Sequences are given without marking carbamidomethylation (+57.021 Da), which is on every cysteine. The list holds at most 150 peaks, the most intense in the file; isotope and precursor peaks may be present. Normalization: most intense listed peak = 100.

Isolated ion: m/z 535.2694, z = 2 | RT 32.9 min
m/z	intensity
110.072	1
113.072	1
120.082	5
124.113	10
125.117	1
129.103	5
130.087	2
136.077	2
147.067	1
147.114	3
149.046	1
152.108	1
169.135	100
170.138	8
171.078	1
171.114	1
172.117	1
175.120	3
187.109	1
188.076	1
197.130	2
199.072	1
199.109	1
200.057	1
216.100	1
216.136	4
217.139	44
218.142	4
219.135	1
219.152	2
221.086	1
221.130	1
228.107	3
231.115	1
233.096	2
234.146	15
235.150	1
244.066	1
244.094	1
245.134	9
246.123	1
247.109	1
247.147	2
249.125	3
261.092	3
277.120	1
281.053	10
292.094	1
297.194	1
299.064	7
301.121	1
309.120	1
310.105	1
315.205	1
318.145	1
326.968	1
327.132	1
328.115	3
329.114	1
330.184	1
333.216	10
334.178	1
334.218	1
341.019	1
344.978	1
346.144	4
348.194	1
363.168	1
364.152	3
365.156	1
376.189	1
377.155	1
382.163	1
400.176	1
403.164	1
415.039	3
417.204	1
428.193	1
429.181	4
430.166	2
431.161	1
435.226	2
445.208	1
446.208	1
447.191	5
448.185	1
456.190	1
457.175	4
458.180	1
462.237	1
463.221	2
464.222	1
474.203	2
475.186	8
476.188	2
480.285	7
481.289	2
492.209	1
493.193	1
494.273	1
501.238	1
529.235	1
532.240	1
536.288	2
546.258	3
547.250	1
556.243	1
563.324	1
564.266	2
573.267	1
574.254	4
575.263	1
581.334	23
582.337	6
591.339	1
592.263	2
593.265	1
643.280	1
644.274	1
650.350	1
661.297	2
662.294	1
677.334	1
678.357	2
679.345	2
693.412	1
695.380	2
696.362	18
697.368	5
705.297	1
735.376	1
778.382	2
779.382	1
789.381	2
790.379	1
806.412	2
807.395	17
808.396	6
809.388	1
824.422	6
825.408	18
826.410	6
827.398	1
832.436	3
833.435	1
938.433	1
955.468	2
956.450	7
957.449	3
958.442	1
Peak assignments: y1 +K 147.114 | y2 +S 234.146 | y3 +V 333.216 | y4 +F 480.285 | y5 +T 581.334 | y6 +N[Deamidated] 696.362 | y7 +E 825.408 | y8 +M 956.450 | b2 +LM 245.134 | y1-H2O 129.103 | y1-NH3 130.087 | y2-H2O 216.136 | y3-H2O 315.205 | y5-H2O 563.324 | y6-H2O 678.357 | y7-H2O 807.395 | y8-H2O 938.433 | a2 217.139 | int VS 187.109 | int FV-CO 219.152 | int TF-CO 221.130 | int TF-H2O 231.115 | int ME-CO 233.096 | int FV 247.147 | int TF 249.125 | int ME 261.092 | int TFV-H2O 330.184 | int FVS 334.178 | int N[Deamidated]TF-H2O 346.144 | int TFV 348.194 | int N[Deamidated]TF 364.152 | int TFVS 435.226 | int N[Deamidated]TFV 463.221 | int EN[Deamidated]TF 493.193 | imm(F) 120.082 | a2 M+1 218.142 | y2 M+1 235.150 | y3 M+1 334.218 | int N[Deamidated]TF M+1 365.156 | int N[Deamidated]TFV M+1 464.222 | y4 M+1 481.289 | y5 M+1 582.337 | y6 M+1 697.368 | y7-H2O M+1 808.396 | y7 M+1 826.410 | y8 M+1 957.449
Peptide: LMEN[Deamidated]TFVSK, 99%
Calculated mass: 1068.5161 Da | Precursor error: +7.6 ppm | Matched intensity: 49% | Bonds covered: 8 of 8 | Taxon: Homo sapiens | Measured neutral mass: 1068.524 Da | Stretches of unproven order: none

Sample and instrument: Derived from Homo sapiens. Digestion of the proteins employed trypsin. Fragmentation was carried out by HCD.